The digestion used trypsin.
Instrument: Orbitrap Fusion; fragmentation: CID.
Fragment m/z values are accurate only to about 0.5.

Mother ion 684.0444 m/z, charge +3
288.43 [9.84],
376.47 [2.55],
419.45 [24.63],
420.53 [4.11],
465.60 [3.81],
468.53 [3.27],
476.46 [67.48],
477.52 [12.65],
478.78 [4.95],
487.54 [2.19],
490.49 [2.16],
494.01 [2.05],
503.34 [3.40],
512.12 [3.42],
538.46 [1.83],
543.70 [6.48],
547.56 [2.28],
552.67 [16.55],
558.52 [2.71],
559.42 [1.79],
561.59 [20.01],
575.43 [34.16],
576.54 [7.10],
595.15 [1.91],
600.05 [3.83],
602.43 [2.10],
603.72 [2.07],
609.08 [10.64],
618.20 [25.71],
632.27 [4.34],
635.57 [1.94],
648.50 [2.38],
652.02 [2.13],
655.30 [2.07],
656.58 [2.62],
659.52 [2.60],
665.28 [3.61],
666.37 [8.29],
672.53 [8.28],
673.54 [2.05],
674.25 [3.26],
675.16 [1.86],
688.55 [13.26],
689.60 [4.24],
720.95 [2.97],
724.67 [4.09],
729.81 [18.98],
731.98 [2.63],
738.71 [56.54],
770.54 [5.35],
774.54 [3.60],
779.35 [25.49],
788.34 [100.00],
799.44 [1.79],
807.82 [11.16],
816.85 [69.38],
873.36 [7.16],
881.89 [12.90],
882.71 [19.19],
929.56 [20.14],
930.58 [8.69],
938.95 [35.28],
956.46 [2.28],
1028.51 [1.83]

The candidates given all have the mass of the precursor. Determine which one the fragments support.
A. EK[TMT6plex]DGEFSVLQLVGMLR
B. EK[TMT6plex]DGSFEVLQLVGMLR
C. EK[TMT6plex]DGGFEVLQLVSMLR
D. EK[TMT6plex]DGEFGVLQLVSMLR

A, namely EK[TMT6plex]DGEFSVLQLVGMLR. Count of matched b and y ions: 23 for A, 20 for B, 10 for C and 14 for D.

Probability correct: 99%
Annotated peaks: 288.43 -> y2 | 419.45 -> y3 | 420.53 -> y3 isotope | 465.60 -> y8++ | 476.46 -> y4 | 477.52 -> y4 isotope | 487.54 -> b2 | 552.67 -> b8-H2O++ | 561.59 -> b8++ | 575.43 -> y5 | 576.54 -> y5 isotope | 602.43 -> b3 | 609.08 -> b9-H2O++ | 618.20 -> b9++ | 632.27 -> y11++ | 659.52 -> b4 | 688.55 -> y6 | 689.60 -> y6 isotope | 729.81 -> b11-H2O++ | 738.71 -> b11++ | 770.54 -> b5-H2O | 779.35 -> b12-H2O++ | 788.34 -> b12++ | 807.82 -> b13-H2O++ | 816.85 -> b13++ or y7 | 881.89 -> b14++ | 929.56 -> y8 or b15-H2O++ | 938.95 -> b15++